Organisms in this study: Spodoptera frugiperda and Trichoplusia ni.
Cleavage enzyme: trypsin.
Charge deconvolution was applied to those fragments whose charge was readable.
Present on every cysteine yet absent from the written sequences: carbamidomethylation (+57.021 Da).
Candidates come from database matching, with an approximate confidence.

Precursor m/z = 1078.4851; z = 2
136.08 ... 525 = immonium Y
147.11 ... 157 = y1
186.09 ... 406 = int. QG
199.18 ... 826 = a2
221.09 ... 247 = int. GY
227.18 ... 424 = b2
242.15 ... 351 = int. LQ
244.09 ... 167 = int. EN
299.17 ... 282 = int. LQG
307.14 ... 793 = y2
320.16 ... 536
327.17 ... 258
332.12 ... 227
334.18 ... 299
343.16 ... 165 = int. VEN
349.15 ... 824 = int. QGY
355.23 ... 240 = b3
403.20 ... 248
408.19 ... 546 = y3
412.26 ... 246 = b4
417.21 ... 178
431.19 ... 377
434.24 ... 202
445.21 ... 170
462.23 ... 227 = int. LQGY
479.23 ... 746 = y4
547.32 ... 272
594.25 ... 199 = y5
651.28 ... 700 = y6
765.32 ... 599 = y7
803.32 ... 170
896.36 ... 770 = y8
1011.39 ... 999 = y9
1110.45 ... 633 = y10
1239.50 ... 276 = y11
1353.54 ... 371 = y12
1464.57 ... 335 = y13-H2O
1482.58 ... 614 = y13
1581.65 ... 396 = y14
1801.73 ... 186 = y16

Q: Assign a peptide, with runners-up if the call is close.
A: LLQGYVENEVDMNGDATCK
Assignment confidence: firm
Competing matches: none close